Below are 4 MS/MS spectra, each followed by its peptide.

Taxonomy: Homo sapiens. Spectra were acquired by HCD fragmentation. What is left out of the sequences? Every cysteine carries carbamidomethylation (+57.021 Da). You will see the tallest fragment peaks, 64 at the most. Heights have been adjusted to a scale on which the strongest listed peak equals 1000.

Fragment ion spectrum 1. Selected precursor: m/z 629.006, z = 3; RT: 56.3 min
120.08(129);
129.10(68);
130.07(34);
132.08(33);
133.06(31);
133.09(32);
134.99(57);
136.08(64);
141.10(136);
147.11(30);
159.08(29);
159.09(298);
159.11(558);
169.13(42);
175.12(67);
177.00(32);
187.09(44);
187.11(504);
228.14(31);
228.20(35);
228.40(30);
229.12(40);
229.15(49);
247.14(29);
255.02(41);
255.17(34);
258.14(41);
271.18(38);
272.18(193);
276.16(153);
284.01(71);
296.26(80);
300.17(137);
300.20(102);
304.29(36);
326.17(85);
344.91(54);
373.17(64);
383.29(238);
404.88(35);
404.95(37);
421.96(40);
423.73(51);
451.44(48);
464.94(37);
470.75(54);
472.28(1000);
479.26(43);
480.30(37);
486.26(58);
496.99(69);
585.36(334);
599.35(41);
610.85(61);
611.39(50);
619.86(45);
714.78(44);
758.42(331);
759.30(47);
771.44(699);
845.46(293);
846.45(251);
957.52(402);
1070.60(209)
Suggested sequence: [Carbamyl]-TQPMKSVLWWLPVEK
Conf.: high
Assigned peaks:
129.10,y1-H2O
130.07,y2-NH3²⁺
147.11,y1
159.09,immonium W
159.11,internal-SV-CO
187.11,internal-SV
229.12,internal-VE
258.14,y2-H2O
276.16,y2
326.17,internal-PVE
373.17,internal-WW
470.75,y7-NH3²⁺
472.28,y4
479.26,y7²⁺
585.36,y5
619.86,y10-H2O²⁺
758.42,y12²⁺
771.44,y6
957.52,y7
1070.60,y8

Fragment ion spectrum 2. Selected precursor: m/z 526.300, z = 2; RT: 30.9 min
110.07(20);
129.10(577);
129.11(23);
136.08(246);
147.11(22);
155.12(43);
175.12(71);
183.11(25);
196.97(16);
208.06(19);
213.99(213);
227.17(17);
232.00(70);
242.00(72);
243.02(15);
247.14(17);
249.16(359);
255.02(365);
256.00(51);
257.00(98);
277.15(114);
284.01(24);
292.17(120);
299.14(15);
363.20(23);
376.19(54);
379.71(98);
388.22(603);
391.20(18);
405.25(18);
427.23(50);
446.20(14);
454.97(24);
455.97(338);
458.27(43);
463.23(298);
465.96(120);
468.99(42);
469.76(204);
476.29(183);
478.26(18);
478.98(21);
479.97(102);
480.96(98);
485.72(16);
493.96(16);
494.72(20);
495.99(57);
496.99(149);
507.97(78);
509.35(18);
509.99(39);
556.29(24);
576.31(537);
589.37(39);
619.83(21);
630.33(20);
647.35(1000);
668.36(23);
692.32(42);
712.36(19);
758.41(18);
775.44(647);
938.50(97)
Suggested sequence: IYKAISSNR
Conf.: high
Assigned peaks:
129.11,immonium R
136.08,immonium Y
175.12,y1
249.16,a2
277.15,b2
292.17,internal-YK
363.20,internal-YKA
376.19,y3
379.71,y7-NH3²⁺
388.22,y7²⁺
405.25,b3
446.20,y4-NH3
458.27,b4-H2O
463.23,y4
469.76,y8²⁺
476.29,b4
576.31,y5
589.37,b5
647.35,y6
775.44,y7
938.50,y8

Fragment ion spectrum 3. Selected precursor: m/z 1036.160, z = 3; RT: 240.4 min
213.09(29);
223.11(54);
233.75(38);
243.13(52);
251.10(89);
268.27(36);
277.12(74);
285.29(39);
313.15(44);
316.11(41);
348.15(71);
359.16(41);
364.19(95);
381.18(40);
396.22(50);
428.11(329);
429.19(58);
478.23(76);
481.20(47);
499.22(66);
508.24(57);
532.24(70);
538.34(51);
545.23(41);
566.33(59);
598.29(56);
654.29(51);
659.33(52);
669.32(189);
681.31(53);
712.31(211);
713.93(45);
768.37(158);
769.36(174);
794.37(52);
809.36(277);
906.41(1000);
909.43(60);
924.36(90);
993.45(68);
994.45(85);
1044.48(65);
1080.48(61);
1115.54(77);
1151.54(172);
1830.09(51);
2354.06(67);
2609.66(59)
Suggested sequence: SYIEGYVPSQADVAVFEAVSSPPPADLCH selected as M+1
Conf.: fairly high
Assigned peaks:
223.11,a2
243.13,internal-IE
251.10,b2
277.12,internal-FE
313.15,internal-PSQ
316.11,y2
348.15,internal-FEA
364.19,b3
381.18,internal-PPAD
429.19,y3
478.23,internal-PPPAD
499.22,internal-PSQAD
532.24,b5-H2O
598.29,internal-PSQADV
654.29,internal-PPADLC
681.31,y13-H2O²⁺
712.31,y6
794.37,b7-H2O
809.36,y7
906.41,y8
909.43,b8
993.45,y9
994.45,y9 iso1
1080.48,y10

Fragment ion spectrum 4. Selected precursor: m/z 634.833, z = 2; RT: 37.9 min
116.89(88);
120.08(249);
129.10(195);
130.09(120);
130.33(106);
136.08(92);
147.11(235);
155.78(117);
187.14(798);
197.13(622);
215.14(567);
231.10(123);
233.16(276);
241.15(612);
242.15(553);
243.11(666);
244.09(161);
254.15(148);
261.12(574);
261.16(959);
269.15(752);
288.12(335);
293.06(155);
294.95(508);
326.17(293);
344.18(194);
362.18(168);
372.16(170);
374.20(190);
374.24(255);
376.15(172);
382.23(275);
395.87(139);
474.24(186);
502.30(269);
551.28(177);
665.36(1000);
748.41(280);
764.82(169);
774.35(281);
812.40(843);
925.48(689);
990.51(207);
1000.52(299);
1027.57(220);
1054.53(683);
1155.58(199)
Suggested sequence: LTELM[Oxidation]YQNLK
Conf.: high
Assigned peaks:
129.10,y1-H2O
130.09,y1-NH3
136.08,immonium Y
147.11,y1
187.14,a2
197.13,b2-H2O
215.14,b2
231.10,internal-TE
243.11,internal-QN
326.17,b3-H2O
344.18,b3
374.24,y3
502.30,y4
665.36,y5
812.40,y6
925.48,y7
1054.53,y8
1155.58,y9